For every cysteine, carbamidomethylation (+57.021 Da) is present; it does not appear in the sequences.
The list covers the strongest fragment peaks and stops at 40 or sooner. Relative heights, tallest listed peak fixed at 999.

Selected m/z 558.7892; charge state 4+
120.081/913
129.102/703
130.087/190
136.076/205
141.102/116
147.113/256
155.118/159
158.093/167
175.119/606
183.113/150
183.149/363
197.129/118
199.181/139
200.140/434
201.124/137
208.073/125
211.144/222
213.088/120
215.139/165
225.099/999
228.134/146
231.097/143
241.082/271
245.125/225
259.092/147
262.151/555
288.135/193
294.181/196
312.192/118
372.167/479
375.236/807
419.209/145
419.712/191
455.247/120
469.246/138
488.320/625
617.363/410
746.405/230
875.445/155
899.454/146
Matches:
- SHFFGNKVPLTEEEELLSR - 99%
Theoretical neutral mass: 2231.1222 Da
Precursor error: +2.4 ppm
Share of listed intensity explained: 72%
Backbone bonds with an ion: 9 of 18
Assigned peaks:
175.119	y1
262.151	y2
375.236	y3
488.320	y4
617.363	y5
746.405	y6
875.445	y7
225.099	b2
372.167	b3
158.093	y1-NH3
245.125	y2-NH3
899.454	b8-H2O
183.113	int(LS-H2O)
183.149	int(PL-CO)
197.129	int(VP)
201.124	int(LS)
211.144	int(PL)
213.088	int(TE-H2O)
215.139	int(LT)
231.097	int(TE)
241.082	int(EE-H2O)
259.092	int(EE)
294.181	int(PLT-H2O)
312.192	int(PLT)
120.081	immonium F

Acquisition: The peptides result from digestion with trypsin. Instrument: Q Exactive; fragmentation: HCD.